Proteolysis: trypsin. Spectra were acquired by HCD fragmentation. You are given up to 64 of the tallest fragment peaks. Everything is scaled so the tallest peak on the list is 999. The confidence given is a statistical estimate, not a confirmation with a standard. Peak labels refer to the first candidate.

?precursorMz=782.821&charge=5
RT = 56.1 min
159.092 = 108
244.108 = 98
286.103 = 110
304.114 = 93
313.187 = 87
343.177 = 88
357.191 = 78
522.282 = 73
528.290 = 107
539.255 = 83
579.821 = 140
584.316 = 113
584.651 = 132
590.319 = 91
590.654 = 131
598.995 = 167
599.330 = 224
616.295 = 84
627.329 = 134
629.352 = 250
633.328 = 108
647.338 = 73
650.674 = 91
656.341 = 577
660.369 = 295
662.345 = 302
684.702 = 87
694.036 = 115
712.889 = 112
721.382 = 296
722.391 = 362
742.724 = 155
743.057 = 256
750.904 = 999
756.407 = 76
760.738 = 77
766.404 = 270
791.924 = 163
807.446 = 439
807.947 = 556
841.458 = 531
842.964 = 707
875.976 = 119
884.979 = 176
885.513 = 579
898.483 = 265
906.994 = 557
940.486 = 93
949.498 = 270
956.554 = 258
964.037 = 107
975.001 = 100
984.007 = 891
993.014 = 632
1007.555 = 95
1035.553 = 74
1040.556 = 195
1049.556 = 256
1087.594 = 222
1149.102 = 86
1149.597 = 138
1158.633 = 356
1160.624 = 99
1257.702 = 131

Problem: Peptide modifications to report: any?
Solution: None to report.

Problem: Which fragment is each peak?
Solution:
* 159.092 = immonium W
* 244.108 = int. GW
* 286.103 = int. SES-H2O
* 304.114 = int. SES
* 313.187 = int. IQA
* 343.177 = int. GWV
* 357.191 = int. LGW
* 522.282 = b9-NH3++
* 528.290 = b4
* 579.821 = y11++
* 590.319 = b16+++
* 590.654 = b16+++ 13C
* 629.352 = y12++
* 633.328 = b17+++
* 647.338 = b11-H2O++
* 656.341 = b11++
* 660.369 = y6
* 662.345 = b18+++
* 712.889 = b12++
* 722.391 = y13++
* 742.724 = b20+++
* 743.057 = b20+++ 13C
* 750.904 = y14++
* 756.407 = b13++
* 766.404 = b21+++
* 791.924 = b14++
* 807.446 = y15++
* 807.947 = y15++ 13C
* 841.458 = b15++
* 842.964 = y16++
* 875.976 = b16-H2O++
* 884.979 = b16++
* 885.513 = y8
* 898.483 = y17-NH3++
* 906.994 = y17++
* 940.486 = b17-H2O++
* 949.498 = b17++
* 956.554 = y9
* 984.007 = b18-H2O++
* 993.014 = b18++
* 1040.556 = b19-H2O++
* 1049.556 = b19++
* 1087.594 = y10
* 1149.102 = b21++
* 1149.597 = b21++ 13C
* 1158.633 = y11
* 1257.702 = y12

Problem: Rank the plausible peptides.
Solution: EKNRGSKLFNHLSAVSESIQALGWVAMAPKPGPYVK - near certain, 99%

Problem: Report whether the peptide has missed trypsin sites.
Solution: 3 found, after K2, R4 and K7.

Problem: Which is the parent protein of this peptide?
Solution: Adenylyl cyclase-associated protein 1 (CAP1, Q01518), residues 120 to 155.